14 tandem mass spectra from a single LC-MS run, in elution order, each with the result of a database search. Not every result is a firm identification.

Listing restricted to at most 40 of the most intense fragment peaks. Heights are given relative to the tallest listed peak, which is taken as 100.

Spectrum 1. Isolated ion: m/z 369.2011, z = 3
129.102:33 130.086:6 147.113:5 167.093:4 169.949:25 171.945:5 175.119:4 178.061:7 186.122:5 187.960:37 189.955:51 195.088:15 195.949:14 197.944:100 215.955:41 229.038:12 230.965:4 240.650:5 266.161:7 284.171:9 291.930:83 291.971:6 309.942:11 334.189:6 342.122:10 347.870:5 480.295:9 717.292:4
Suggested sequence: GHM[Oxidation]VGKPVHK
Estimated probability: 90%
Close rivals: none
PTMs: oxidation on M3
Chemical formula: C48H80N16O12S
Mass error: -4.3 ppm
Bonds covered: 5 of 9
Protein: Connector enhancer of kinase suppressor of ras 2 (CNKSR2, Q8WXI2)
Protein positions: 377-386
Taxon: Homo sapiens
Residues whose order the peaks leave open: G1-H2, V4-K6, P7-V8
Assignments:
129.102 33 y1-H2O
130.086 6 y1-NH3
147.113 5 y1
167.093 4 a2
169.949 25 ?
171.945 5 ?
175.119 4 ?
178.061 7 ?
186.122 5 ?
187.960 37 ?
189.955 51 ?
195.088 15 b2
195.949 14 ?
197.944 100 ?
215.955 41 ?
229.038 12 ?
230.965 4 ?
240.650 5 y4^2
266.161 7 y2-H2O
284.171 9 y2
291.930 83 ?
291.971 6 ?
309.942 11 ?
334.189 6 ?
342.122 10 b3
347.870 5 prec-CH4SO^3
480.295 9 y4
717.292 4 ?

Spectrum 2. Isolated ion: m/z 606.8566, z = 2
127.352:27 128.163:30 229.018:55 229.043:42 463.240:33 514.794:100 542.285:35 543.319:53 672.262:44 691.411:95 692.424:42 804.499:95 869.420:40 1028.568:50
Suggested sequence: ALSHLSTTVKR
Estimated probability: 90%
Close rivals: none
PTMs: none
Chemical formula: C52H93N17O16
Mass error: +0.0 ppm
Bonds covered: 3 of 10
Protein: Rap guanine nucleotide exchange factor 4 (RAPGEF4, Q8WZA2)
Protein positions: 356-366
Taxon: Homo sapiens
Residues whose order the peaks leave open: A1-L2, S3-H4, S6-R11
Assignments:
127.352 27 ?
128.163 30 ?
229.018 55 ?
229.043 42 ?
463.240 33 ?
514.794 100 y9^2
542.285 35 ?
543.319 53 ?
672.262 44 ?
691.411 95 y6
692.424 42 ?
804.499 95 y7
869.420 40 ?
1028.568 50 y9

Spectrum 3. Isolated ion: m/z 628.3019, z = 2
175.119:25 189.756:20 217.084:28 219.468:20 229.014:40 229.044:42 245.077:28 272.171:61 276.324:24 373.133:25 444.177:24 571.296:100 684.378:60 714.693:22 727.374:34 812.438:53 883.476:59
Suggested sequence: DEQAQLGQNPR
Estimated probability: 99%
Close rivals: none
PTMs: none
Chemical formula: C50H82N18O20
Mass error: -4.8 ppm
Bonds covered: 7 of 10
Protein: Calmodulin-binding transcription activator 1 (CAMTA1, Q9Y6Y1)
Protein positions: 1169-1179
Taxon: Homo sapiens
Residues whose order the peaks leave open: D1-E2, G7-N9
Assignments:
175.119 25 y1
189.756 20 ?
217.084 28 a2
219.468 20 ?
229.014 40 ?
229.044 42 ?
245.077 28 b2
272.171 61 y2
276.324 24 ?
373.133 25 b3
444.177 24 b4
571.296 100 y5
684.378 60 y6
714.693 22 ?
727.374 34 ?
812.438 53 y7
883.476 59 y8

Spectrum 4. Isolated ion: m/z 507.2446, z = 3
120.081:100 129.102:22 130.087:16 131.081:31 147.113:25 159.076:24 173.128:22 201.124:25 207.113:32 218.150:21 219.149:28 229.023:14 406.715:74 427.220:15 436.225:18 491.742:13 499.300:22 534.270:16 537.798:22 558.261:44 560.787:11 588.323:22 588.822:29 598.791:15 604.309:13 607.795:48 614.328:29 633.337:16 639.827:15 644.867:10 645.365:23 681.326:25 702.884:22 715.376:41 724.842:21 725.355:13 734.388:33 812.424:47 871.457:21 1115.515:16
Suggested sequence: ASFVDEHTVC[Carbamidomethyl]GVAK
Estimated probability: 99%
Close rivals: none
PTMs: carbamidomethylation on C10
Chemical formula: C65H102N18O22S
Mass error: -1.1 ppm
Bonds covered: 10 of 13
Protein: Thioredoxin reductase 2, mitochondrial (TXNRD2, Q9NNW7)
Protein positions: 159-172
Taxon: Homo sapiens
Residues whose order the peaks leave open: D5-E6, C10-V12
Assignments:
120.081 100 imm. F
129.102 22 y1-H2O
130.087 16 y1-NH3
131.081 31 a2
147.113 25 y1
159.076 24 b2
173.128 22 ?
201.124 25 y2-NH3
207.113 32 ?
218.150 21 y2
219.149 28 ?
229.023 14 ?
406.715 74 ?
427.220 15 y8-H2O^2
436.225 18 y8^2
491.742 13 y9-H2O^2
499.300 22 ?
534.270 16 y5
537.798 22 ?
558.261 44 y10^2
560.787 11 ?
588.323 22 ?
588.822 29 ?
598.791 15 y11-H2O^2
604.309 13 ?
607.795 48 y11^2
614.328 29 ?
633.337 16 y6
639.827 15 ?
644.867 10 ?
645.365 23 ?
681.326 25 y12^2
702.884 22 ?
715.376 41 ?
724.842 21 y13^2
725.355 13 ?
734.388 33 y7
812.424 47 ?
871.457 21 ?
1115.515 16 y10
Likely also present: LSPTDNLPR, 2+, precursor 506.77. Ions: y4 499.300, y5 614.328, y6 715.376, y7 812.424

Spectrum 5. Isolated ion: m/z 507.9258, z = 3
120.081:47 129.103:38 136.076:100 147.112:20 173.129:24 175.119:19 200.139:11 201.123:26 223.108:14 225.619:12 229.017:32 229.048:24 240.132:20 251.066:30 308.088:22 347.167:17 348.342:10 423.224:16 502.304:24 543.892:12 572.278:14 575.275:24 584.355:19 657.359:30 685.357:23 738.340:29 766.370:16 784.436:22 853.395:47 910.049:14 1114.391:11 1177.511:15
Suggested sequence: VRGDGSIVYLDGDR
Estimated probability: 90%
Close rivals: none
PTMs: none
Chemical formula: C64H104N20O23
Mass error: -1.8 ppm
Bonds covered: 6 of 13
Protein: Deubiquitinating protein VCPIP1 (VCPIP1, Q96JH7)
Protein positions: 549-562
Taxon: Homo sapiens
Residues whose order the peaks leave open: V1-S6, L10-D11, G12-D13
Assignments:
120.081 47 b2-NH3^2
129.103 38 ?
136.076 100 imm. Y
147.112 20 ?
173.129 24 ?
175.119 19 y1
200.139 11 ?
201.123 26 ?
223.108 14 ?
225.619 12 ?
229.017 32 ?
229.048 24 ?
240.132 20 ?
251.066 30 ?
308.088 22 ?
347.167 17 y3
348.342 10 ?
423.224 16 ?
502.304 24 ?
543.892 12 ?
572.278 14 b6
575.275 24 y5
584.355 19 ?
657.359 30 ?
685.357 23 b7
738.340 29 y6
766.370 16 ?
784.436 22 b8
853.395 47 ?
910.049 14 ?
1114.391 11 ?
1177.511 15 ?

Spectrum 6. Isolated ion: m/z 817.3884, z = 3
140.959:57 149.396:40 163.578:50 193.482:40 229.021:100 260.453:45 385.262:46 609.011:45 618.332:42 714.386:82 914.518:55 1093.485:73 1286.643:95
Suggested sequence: RFPSTGSC[Carbamidomethyl]AEAGGGSNSLQNSPIR
Estimated probability: 60%
Close rivals: none
Assignments:
140.959 57 ?
149.396 40 ?
163.578 50 ?
193.482 40 ?
229.021 100 ?
260.453 45 ?
385.262 46 y3
609.011 45 ?
618.332 42 ?
714.386 82 y6
914.518 55 y8
1093.485 73 b10
1286.643 95 y13

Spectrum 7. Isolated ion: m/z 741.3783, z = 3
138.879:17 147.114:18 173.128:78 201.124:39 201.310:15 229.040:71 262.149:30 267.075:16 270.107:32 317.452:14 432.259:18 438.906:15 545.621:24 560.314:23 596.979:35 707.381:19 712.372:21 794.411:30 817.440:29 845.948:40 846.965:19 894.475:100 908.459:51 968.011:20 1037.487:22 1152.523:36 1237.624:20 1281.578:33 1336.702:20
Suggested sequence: ASEFPGPLSVTSHGRPEAPGTK
Estimated probability: 90%
Close rivals: none
PTMs: none
Chemical formula: C97H152N28O32
Mass error: +0.1 ppm
Bonds covered: 8 of 21
Protein: Protein FAM171A1 (FAM171A1, Q5VUB5)
Protein positions: 370-391
Taxon: Homo sapiens
Residues whose order the peaks leave open: A1-E3, P7-L8, T11-T21
Assignments:
138.879 17 ?
147.114 18 y1
173.128 78 ?
201.124 39 ?
201.310 15 ?
229.040 71 ?
262.149 30 ?
267.075 16 ?
270.107 32 b3-H2O
317.452 14 ?
432.259 18 ?
438.906 15 ?
545.621 24 ?
560.314 23 ?
596.979 35 ?
707.381 19 ?
712.372 21 y14^2
794.411 30 ?
817.440 29 y16^2
845.948 40 y17^2
846.965 19 ?
894.475 100 y18^2
908.459 51 ?
968.011 20 y19^2
1037.487 22 ?
1152.523 36 ?
1237.624 20 y12
1281.578 33 ?
1336.702 20 y13

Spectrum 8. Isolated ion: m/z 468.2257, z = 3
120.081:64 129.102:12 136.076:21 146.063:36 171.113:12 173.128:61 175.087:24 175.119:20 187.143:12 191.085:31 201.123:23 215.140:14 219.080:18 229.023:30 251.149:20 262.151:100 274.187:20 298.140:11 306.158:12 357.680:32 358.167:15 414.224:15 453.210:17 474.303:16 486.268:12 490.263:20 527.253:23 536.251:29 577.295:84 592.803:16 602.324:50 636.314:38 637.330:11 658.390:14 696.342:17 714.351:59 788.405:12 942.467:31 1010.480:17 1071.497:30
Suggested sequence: MSLEDLHSLDSR
Estimated probability: 99%
Close rivals: none
PTMs: none
Chemical formula: C57H95N17O22S
Mass error: -0.4 ppm
Bonds covered: 10 of 11
Protein: Ubiquitin carboxyl-terminal hydrolase CYLD (CYLD, Q9NQC7)
Protein positions: 918-929
Taxon: Homo sapiens
Residues whose order the peaks leave open: L9-D10
Assignments:
120.081 64 ?
129.102 12 ?
136.076 21 ?
146.063 36 ?
171.113 12 ?
173.128 61 int SL-CO
175.087 24 ?
175.119 20 y1
187.143 12 ?
191.085 31 a2
201.123 23 int SL
215.140 14 ?
219.080 18 b2
229.023 30 ?
251.149 20 int LH
262.151 100 y2
274.187 20 ?
298.140 11 ?
306.158 12 ?
357.680 32 y6^2
358.167 15 ?
414.224 15 y7^2
453.210 17 int DLHS
474.303 16 ?
486.268 12 ?
490.263 20 y4
527.253 23 y9-H2O^2
536.251 29 y9^2
577.295 84 y5
592.803 16 y10^2
602.324 50 ?
636.314 38 y11^2
637.330 11 ?
658.390 14 ?
696.342 17 y6-H2O
714.351 59 y6
788.405 12 ?
942.467 31 y8
1010.480 17 ?
1071.497 30 y9

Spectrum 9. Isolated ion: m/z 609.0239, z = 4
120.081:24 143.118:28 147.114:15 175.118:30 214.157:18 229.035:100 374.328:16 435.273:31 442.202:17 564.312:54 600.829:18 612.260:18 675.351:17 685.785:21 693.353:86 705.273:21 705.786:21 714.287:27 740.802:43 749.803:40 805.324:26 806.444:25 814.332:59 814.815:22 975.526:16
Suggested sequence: EC[Carbamidomethyl]DHSNNDRLEGAEIEEFLR
Estimated probability: 90%
Close rivals: none
PTMs: carbamidomethylation on C2
Chemical formula: C99H153N31O39S
Mass error: +0.1 ppm
Bonds covered: 8 of 19
Protein: 1-phosphatidylinositol 4,5-bisphosphate phosphodiesterase delta-3 (PLCD3, Q8N3E9)
Protein positions: 229-248
Taxon: Homo sapiens
Residues whose order the peaks leave open: E1-E11, F18-L19
Assignments:
120.081 24 imm. F
143.118 28 ?
147.114 15 ?
175.118 30 y1
214.157 18 ?
229.035 100 ?
374.328 16 ?
435.273 31 y3
442.202 17 ?
564.312 54 y4
600.829 18 ?
612.260 18 ?
675.351 17 y5-H2O
685.785 21 b11^2
693.353 86 y5
705.273 21 b12-H2O^2
705.786 21 ?
714.287 27 b12^2
740.802 43 b13-H2O^2
749.803 40 b13^2
805.324 26 b14-H2O^2
806.444 25 y6
814.332 59 b14^2
814.815 22 ?
975.526 16 ?

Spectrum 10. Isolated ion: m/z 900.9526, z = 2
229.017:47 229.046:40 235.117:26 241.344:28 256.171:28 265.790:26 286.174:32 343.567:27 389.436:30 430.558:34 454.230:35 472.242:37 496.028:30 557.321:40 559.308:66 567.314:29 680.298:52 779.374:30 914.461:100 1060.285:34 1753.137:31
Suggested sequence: SVVEGISSQPGNSPSGTVV
Estimated probability: 60%
Close rivals: none
Assignments:
229.017 47 ?
229.046 40 ?
235.117 26 ?
241.344 28 ?
256.171 28 ?
265.790 26 ?
286.174 32 b3
343.567 27 ?
389.436 30 ?
430.558 34 ?
454.230 35 b5-H2O
472.242 37 b5
496.028 30 ?
557.321 40 ?
559.308 66 y6
567.314 29 b6-H2O
680.298 52 ?
779.374 30 ?
914.461 100 y10
1060.285 34 ?
1753.137 31 ?

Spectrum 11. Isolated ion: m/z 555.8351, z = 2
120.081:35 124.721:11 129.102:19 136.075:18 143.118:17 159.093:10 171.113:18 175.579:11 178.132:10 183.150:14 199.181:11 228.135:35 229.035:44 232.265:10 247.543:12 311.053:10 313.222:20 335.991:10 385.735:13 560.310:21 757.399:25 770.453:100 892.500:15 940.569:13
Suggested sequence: AVGLPLGLSAGR
Estimated probability: 90%
Close rivals: none
PTMs: none
Chemical formula: C49H87N15O14
Mass error: -0.0 ppm
Bonds covered: 4 of 11
Protein: Probable G-protein coupled receptor 162 (GPR162, Q16538)
Protein positions: 547-558
Taxon: Homo sapiens
Residues whose order the peaks leave open: A1-V2, P5-L6, G7-R12
Assignments:
120.081 35 ?
124.721 11 ?
129.102 19 ?
136.075 18 ?
143.118 17 a2
159.093 10 ?
171.113 18 b2
175.579 11 ?
178.132 10 ?
183.150 14 ?
199.181 11 ?
228.135 35 b3
229.035 44 ?
232.265 10 ?
247.543 12 ?
311.053 10 ?
313.222 20 ?
335.991 10 ?
385.735 13 y8^2
560.310 21 y6
757.399 25 ?
770.453 100 y8
892.500 15 ?
940.569 13 y10

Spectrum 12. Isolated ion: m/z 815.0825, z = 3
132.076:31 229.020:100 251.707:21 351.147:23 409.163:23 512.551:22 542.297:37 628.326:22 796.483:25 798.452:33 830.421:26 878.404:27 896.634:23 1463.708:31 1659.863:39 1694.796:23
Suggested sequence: NQPLM[Oxidation]IAPVSTDNTFAVSHLGSK
Estimated probability: 60%
Close rivals: none
Assignments:
132.076 31 ?
229.020 100 ?
251.707 21 ?
351.147 23 ?
409.163 23 ?
512.551 22 ?
542.297 37 int PLM[Oxidation]IA
628.326 22 ?
796.483 25 ?
798.452 33 y8
830.421 26 y16^2
878.404 27 ?
896.634 23 ?
1463.708 31 y14
1659.863 39 y16
1694.796 23 ?

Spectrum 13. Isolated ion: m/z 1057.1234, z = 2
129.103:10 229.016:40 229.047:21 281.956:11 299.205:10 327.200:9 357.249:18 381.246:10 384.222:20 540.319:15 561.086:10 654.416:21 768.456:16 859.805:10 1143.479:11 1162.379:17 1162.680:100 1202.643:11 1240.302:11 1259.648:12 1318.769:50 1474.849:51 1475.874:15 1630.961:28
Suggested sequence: AVGVGVGVGVGVPSPLNPISPLK
Estimated probability: 90%
Close rivals: none
PTMs: none
Chemical formula: C97H165N25O27
Mass error: +0.7 ppm
Bonds covered: 10 of 22
Protein: Cytoplasmic polyadenylation element-binding protein 3 (CPEB3, Q8NE35)
Protein positions: 271-293
Taxon: Homo sapiens
Residues whose order the peaks leave open: A1-V4, G9-V10, G11-V12, P13-L16, P18-S20, P21-K23
Assignments:
129.103 10 y1-H2O
229.016 40 ?
229.047 21 ?
281.956 11 ?
299.205 10 a4
327.200 9 b4
357.249 18 y3
381.246 10 ?
384.222 20 b5
540.319 15 b7
561.086 10 ?
654.416 21 y6
768.456 16 y7
859.805 10 ?
1143.479 11 ?
1162.379 17 ?
1162.680 100 y11
1202.643 11 ?
1240.302 11 ?
1259.648 12 ?
1318.769 50 y13
1474.849 51 y15
1475.874 15 ?
1630.961 28 y17

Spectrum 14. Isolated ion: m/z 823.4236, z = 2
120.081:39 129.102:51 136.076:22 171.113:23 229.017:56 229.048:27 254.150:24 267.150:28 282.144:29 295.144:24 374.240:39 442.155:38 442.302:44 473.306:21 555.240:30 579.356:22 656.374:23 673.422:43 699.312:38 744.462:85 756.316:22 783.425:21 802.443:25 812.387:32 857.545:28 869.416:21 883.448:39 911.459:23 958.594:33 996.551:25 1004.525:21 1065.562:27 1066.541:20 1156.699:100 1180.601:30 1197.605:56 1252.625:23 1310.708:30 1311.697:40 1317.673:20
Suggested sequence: FFVFTGMTLDQALR
Estimated probability: 60%
Close rivals: none
Assignments:
120.081 39 imm. F
129.102 51 ?
136.076 22 ?
171.113 23 ?
229.017 56 ?
229.048 27 ?
254.150 24 ?
267.150 28 a2
282.144 29 ?
295.144 24 b2
374.240 39 ?
442.155 38 ?
442.302 44 ?
473.306 21 ?
555.240 30 ?
579.356 22 ?
656.374 23 ?
673.422 43 ?
699.312 38 ?
744.462 85 ?
756.316 22 ?
783.425 21 ?
802.443 25 ?
812.387 32 b7-H2O
857.545 28 ?
869.416 21 ?
883.448 39 ?
911.459 23 ?
958.594 33 ?
996.551 25 ?
1004.525 21 y9
1065.562 27 ?
1066.541 20 ?
1156.699 100 ?
1180.601 30 ?
1197.605 56 ?
1252.625 23 y11
1310.708 30 ?
1311.697 40 ?
1317.673 20 ?

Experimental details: The sample analysed here came from Homo sapiens. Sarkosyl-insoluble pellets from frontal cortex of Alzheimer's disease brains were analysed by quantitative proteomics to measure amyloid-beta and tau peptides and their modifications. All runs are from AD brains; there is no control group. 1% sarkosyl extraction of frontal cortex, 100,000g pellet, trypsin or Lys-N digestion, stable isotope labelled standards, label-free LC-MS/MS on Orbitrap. Conditions of this sample: material: frontal cortex; clinical group: Alzheimer's disease. The protein sample was treated with trypsin for digestion. Instrument and fragmentation method: Orbitrap Eclipse, HCD.